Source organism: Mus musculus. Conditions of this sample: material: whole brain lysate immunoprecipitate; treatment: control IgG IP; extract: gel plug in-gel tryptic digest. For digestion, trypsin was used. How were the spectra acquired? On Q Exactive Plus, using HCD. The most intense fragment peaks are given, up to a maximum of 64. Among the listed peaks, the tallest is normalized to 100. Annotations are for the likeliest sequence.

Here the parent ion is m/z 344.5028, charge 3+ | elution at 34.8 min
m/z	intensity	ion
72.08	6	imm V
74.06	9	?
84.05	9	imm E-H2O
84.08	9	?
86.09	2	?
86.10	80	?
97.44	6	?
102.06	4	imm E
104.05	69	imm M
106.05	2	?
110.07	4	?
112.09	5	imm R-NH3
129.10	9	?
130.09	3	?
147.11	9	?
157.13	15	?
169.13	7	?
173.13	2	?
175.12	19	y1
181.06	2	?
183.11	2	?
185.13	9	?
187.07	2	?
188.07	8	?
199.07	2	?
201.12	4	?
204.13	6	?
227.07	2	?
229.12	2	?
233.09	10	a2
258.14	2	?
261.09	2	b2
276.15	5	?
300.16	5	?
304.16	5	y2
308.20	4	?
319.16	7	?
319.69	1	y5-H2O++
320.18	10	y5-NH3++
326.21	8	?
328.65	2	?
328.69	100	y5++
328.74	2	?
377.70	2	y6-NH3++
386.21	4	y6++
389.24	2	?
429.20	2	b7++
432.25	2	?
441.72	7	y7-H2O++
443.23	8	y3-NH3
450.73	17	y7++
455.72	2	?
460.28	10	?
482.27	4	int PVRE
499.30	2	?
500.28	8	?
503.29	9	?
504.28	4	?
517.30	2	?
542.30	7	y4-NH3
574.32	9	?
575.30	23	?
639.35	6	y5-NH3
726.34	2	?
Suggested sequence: MEDPVRER [very high]
Theoretical neutral mass: 1030.4866 Da
Intensity explained: 49%
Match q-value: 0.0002
Source protein: Ankyrin-2 (Ank2, Q8C8R3)
Protein positions: 2043-2050
Organism: Mus musculus
Measured neutral mass: 1030.487 Da